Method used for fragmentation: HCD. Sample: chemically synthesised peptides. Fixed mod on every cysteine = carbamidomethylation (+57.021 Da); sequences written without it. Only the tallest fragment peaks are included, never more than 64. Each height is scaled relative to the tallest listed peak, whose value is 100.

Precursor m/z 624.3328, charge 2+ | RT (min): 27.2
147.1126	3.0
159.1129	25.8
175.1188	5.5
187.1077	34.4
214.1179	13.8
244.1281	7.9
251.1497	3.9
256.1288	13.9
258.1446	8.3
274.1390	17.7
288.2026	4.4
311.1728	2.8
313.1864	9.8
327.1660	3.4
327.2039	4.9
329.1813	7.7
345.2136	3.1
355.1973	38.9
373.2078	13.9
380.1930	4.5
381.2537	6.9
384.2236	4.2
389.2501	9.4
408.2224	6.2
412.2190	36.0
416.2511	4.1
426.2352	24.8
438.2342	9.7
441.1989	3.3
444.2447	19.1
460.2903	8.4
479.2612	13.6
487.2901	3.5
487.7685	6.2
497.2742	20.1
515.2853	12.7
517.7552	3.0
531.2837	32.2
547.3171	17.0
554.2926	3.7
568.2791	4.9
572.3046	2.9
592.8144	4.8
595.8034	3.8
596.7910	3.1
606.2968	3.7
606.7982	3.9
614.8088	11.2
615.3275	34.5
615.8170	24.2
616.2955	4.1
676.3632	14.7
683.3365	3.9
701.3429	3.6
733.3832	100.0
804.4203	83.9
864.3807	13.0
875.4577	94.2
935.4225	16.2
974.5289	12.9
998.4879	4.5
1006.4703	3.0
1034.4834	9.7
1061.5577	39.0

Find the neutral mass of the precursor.
Result 1246.651 Da; calc: (m/z − 1.00728) × 2.

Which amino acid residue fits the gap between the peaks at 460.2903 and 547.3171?
The spacing of 87.0268 matches serine (S), whose residue mass is 87.0320.

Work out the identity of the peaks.
175.1188: y1 | 288.2026: y2 | 389.2501: y3 | 460.2903: y4 | 547.3171: y5 | 676.3632: y6 | 733.3832: y7 | 804.4203: y8 | 875.4577: y9 | 438.2342: y9^2 | 974.5289: y10 | 487.7685: y10^2 | 1061.5577: y11 | 531.2837: y11^2 | 187.1077: b2 | 274.1390: b3 | 373.2078: b4 | 444.2447: b5 | 515.2853: b6 | 572.3046: b7 | 701.3429: b8 | 256.1288: b3-H2O | 355.1973: b4-H2O | 426.2352: b5-H2O | 497.2742: b6-H2O | 554.2926: b7-H2O | 683.3365: b8-H2O | 159.1129: a2 | 345.2136: a4 | 416.2511: a5 | 487.2901: a6 | 615.3275: precursor-H2O^2 | 615.8170: precursor-NH3^2 | 258.1446: internal SVA | 329.1813: internal SVAA

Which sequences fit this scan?
SVSVAAGESATLR
Chance of being right: 0.99

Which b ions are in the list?
b2, b3, b4, b5, b6, b7 and b8.